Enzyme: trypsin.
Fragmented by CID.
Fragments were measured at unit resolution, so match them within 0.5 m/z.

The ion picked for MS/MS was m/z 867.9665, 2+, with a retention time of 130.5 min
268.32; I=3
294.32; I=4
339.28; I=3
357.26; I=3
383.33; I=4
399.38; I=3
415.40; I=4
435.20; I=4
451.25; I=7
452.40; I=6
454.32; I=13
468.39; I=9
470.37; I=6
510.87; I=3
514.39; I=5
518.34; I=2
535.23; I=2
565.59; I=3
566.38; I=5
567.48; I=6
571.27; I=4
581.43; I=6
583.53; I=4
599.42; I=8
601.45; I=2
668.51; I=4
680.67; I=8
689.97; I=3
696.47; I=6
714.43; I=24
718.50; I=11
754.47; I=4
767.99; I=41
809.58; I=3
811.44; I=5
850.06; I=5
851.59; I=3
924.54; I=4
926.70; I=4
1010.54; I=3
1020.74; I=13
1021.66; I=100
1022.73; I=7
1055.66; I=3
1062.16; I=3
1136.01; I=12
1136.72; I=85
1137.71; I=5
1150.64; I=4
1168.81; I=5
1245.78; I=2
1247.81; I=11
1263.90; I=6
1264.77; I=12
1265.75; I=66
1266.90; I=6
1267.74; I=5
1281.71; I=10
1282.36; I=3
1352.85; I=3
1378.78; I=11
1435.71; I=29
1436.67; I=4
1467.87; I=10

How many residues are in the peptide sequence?
Its length is 16 residues.

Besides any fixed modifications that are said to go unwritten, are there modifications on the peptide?
Yes, record a heavy SILAC label on K16.

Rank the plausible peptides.
LSVGLEDPDELIADIK(+8.01), probability 0.99

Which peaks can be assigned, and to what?
1021.66 -> y9 | 1136.72 -> y10 | 1265.75 -> y11 | 767.99 -> y14++ | 1435.71 -> y13 | 714.43 -> b7 | 454.32 -> y4 | 718.50 -> y13++ | 1378.78 -> y12 | 1281.71 -> b12 | 1467.87 -> b14 | 599.42 -> b6 | 680.67 -> y6 | 1022.73 -> y9 M+1 | 1266.90 -> y11 M+1 | 696.47 -> b7-H2O | 567.48 -> y5 | 581.43 -> b6-H2O | 470.37 -> b5 | 1137.71 -> y10 M+1 | 1150.64 -> b11-H2O | 383.33 -> y3 | 924.54 -> y8 | 1436.67 -> y13 M+1 | 339.28 -> b4-H2O | 1352.85 -> b13 | 357.26 -> b4 | 1055.66 -> b10 | 809.58 -> y7 | 268.32 -> y2 | 689.97 -> y12++

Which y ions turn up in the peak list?
y2, y3, y4, y5, y6, y7, y8, y9, y10, y11, y12, y13 and y14.